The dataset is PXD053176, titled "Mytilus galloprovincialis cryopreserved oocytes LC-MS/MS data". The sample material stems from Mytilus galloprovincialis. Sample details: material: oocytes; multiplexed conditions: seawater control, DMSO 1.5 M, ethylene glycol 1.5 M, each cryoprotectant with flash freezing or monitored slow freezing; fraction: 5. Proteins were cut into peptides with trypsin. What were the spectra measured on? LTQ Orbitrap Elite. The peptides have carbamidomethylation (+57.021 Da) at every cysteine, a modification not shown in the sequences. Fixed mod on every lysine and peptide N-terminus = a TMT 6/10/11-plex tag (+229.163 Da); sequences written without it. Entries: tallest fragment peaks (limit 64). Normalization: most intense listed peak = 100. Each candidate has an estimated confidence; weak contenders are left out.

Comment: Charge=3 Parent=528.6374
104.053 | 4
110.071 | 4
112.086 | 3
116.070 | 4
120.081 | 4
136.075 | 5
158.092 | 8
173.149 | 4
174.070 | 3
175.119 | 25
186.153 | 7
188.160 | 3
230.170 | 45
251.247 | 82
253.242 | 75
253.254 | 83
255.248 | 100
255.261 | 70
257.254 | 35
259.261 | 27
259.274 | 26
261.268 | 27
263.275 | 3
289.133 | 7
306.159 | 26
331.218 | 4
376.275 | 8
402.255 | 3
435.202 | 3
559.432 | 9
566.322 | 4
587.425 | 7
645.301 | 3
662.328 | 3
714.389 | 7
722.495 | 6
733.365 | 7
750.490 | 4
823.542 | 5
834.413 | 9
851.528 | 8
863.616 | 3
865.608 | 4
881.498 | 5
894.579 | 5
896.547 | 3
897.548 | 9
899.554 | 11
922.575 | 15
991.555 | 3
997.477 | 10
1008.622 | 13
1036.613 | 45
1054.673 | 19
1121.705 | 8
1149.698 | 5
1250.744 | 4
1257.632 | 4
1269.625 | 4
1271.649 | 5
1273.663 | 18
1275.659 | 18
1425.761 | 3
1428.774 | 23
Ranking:
1) KYTANLEMR	99%
Mods: only the fixed ones
Formula: C64[13C]8H120N16[15N]2O19S
Theoretical neutral mass: 1582.8907 Da
Explained intensity: 28%
Cleavages seen: 8 of 8
Protein's organism: Mytilus galloprovincialis
Observed mass: 1582.890 Da
Fragment annotation: y1 (175.119) | y2 (306.159) | y3 (435.202) | y5 (662.328) | y6 (733.365) | y7 (834.413) | y8 (997.477) | b1 (587.425) | b2 (750.490) | b4 (922.575) | b5 (1036.613) | b6 (1149.698) | y1-NH3 (158.092) | y2-NH3 (289.133) | y5-NH3 (645.301) | a1 (559.432) | a2 (722.495) | a3 (823.542) | a4 (894.579) | a5 (1008.622) | a6 (1121.705) | imm M (104.053) | imm R-NH3 (112.086) | imm Y (136.075) | tag ion (230.170)